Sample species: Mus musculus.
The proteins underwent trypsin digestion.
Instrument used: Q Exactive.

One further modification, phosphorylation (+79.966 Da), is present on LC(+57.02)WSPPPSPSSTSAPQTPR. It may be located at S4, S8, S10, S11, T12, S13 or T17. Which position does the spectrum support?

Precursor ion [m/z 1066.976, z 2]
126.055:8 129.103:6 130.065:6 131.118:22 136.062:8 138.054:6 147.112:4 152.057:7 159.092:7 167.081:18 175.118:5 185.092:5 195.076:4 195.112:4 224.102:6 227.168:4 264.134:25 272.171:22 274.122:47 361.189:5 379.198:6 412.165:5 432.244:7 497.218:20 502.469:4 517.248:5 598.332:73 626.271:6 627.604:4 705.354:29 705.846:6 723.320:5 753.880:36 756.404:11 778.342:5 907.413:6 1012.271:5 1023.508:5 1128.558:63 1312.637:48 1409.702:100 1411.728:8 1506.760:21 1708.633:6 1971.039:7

A modification at S4 accounts for y15²⁺ at 753.880, y13 at 1312.637 and y14 at 1409.702, whereas one at S8 does not. The assignment to S4 agrees with y11 at 1128.558, y13 at 1312.637 and y14 at 1409.702, while the assignment to S10 does not. S4 accounts for y11 at 1128.558, y13 at 1312.637 and y14 at 1409.702, which S11 cannot do. The location is S4: LC(+57.02)WS(+79.97)PPPSPSSTSAPQTPR.

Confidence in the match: 99%
Ion assignments:
| m/z | ion |
|---|---|
| 159.092 | immonium W |
| 167.081 | internal-PS-H2O |
| 175.118 | y1 |
| 185.092 | internal-PS |
| 195.112 | internal-PP |
| 272.171 | y2 |
| 274.122 | b2 |
| 379.198 | internal-PPPS |
| 598.332 | y5 |
| 626.271 | b5-H3PO4 |
| 705.354 | y14²⁺ |
| 723.320 | b6-H3PO4 |
| 753.880 | y15²⁺ |
| 756.404 | y7 |
| 907.413 | b8-H3PO4 |
| 1128.558 | y11 |
| 1312.637 | y13 |
| 1409.702 | y14 |
| 1506.760 | y15 |